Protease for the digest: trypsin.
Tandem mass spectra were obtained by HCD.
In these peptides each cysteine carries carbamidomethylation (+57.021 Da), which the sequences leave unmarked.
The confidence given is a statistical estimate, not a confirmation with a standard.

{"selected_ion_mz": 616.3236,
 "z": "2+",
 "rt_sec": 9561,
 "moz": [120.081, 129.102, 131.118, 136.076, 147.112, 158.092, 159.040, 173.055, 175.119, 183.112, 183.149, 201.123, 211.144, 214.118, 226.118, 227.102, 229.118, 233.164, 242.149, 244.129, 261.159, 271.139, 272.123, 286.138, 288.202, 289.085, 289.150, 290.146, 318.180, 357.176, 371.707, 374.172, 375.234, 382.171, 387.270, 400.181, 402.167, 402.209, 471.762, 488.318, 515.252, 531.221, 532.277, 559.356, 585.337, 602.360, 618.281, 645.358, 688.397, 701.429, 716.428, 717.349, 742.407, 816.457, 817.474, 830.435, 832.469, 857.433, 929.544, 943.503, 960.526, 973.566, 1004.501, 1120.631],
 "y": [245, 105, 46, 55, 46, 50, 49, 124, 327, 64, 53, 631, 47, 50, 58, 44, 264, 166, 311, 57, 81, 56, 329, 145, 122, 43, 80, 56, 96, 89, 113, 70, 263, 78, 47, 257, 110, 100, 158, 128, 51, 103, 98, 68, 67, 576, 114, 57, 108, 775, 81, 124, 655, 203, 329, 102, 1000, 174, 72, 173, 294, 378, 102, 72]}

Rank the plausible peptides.
[+43.0058]-DLQMVNISLR [0.99]

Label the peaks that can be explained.
y1-NH3 158.092, b1 159.040, y1 175.119, internal IS-H2O 183.112, internal IS 201.123, internal VN 214.118, internal LQ 242.149, a2 244.129, b2 272.123, y2 288.202, y3 375.234, b3-H2O 382.171, b3 400.181, y8-H2O++ 471.762, y4 488.318, b4 531.221, y5-NH3 585.337, y5 602.360, y6 701.429, y7 832.469, y8-NH3 943.503, y8 960.526

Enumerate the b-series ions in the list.
b1, b2, b3 and b4.